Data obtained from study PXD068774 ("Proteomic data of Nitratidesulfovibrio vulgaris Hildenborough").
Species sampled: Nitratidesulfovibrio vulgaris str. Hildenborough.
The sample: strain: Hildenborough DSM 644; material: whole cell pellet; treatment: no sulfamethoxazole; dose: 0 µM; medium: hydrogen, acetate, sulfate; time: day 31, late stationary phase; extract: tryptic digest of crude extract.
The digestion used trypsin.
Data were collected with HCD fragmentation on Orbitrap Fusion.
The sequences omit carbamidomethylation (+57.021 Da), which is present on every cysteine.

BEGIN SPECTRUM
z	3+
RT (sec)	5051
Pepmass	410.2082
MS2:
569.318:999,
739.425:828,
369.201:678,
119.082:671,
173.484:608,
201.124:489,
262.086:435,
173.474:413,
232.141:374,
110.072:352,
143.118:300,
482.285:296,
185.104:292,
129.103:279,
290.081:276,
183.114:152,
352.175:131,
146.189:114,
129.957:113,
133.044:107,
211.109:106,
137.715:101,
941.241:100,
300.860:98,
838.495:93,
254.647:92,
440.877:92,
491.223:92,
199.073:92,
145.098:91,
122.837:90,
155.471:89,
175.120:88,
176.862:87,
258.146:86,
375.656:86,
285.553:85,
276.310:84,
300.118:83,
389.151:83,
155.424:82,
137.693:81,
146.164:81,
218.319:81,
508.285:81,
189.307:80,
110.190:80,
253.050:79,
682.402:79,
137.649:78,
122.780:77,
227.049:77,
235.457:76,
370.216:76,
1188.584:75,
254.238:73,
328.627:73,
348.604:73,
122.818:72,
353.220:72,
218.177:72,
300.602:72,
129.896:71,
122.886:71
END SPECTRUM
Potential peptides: {"TCEVGLSLHGR": "secure, 99%"}
Monoisotopic mass: 1227.6030 Da
Error: -0.2 ppm
Bond coverage: 9 of 10
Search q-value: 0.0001
From protein: D-lactate dehydrogenase (cytochrome) (DVU_0253, Q72FG1)
Neutral mass: 1227.603 Da
Peak identities: 110.072 -> imm H, 133.044 -> imm C(cam), 175.120 -> y(1), 183.114 -> internal LS-H2O, 185.104 -> y(3)++, 201.124 -> internal LS, 232.141 -> y(2), 258.146 -> internal GLS, 262.086 -> b(2), 290.081 -> internal CE, 352.175 -> y(3)-NH3, 369.201 -> y(3), 370.216 -> y(7)++, 389.151 -> internal CEV, 482.285 -> y(4), 569.318 -> y(5), 682.402 -> y(6), 739.425 -> y(7), 838.495 -> y(8)